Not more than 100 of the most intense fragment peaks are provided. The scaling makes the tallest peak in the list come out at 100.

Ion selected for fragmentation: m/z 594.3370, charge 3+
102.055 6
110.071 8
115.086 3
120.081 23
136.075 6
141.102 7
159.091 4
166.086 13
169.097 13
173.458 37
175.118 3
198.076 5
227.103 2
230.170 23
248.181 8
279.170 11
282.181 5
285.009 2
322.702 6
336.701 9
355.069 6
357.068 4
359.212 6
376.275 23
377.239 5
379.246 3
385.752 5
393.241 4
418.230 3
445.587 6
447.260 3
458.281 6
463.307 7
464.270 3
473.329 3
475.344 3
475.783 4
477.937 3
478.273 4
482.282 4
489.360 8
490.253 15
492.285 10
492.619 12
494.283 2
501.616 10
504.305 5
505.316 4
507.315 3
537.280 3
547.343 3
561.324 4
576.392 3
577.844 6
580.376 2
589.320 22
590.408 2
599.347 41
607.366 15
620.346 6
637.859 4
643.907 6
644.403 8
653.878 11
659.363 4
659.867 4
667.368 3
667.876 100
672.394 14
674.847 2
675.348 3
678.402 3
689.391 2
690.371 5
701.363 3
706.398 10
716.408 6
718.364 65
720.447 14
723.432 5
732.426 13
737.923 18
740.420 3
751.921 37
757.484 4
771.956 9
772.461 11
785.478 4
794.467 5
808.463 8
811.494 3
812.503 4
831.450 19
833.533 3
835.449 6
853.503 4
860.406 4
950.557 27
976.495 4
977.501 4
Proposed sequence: [TMT6plex]-EMVELPLRHPALF
Reliability: 99%
Other candidates: none in contention
Modified residues: a TMT 6/10/11-plex tag on the N-terminus; Molecular formula: C80[13C]4H134N19[15N]O20S; Theoretical neutral mass: 1779.9909 Da; Precursor mass error: -0.9 ppm; Share of listed intensity explained: 54%; Bonds covered: 12 of 12; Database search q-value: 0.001; Taxon: Homo sapiens; Cleavage: one end was not made by the enzyme; Residues whose order the peaks leave open: none
Peaks accounted for:
mz,ion
102.055,immonium E
110.071,immonium H
120.081,immonium F
141.102,int(PA-CO)
166.086,y1
169.097,int(PA)
230.170,tag ion
279.170,y2
282.181,int(PAL)
359.212,b1
447.260,y4
475.783,y8++
490.253,b2
504.305,int(PLRH)
561.324,a3
589.320,b3
599.347,b8++
659.363,b9-NH3++
659.867,b9-NH3++ M+1
667.876,b9++
672.394,int(PLRHPA)
690.371,a4
716.408,b10++
718.364,b4
740.420,y6
751.921,b11++
808.463,b12++
831.450,b5
853.503,y7
950.557,y8

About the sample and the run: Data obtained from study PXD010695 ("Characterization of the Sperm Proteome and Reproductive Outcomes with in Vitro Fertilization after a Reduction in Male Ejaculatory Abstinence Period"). The specimen is from Homo sapiens. Sample conditions: material: sperm from semen; clinical group: normal. Cleavage enzyme: trypsin. Instrument = Orbitrap Fusion; fragmentation = HCD.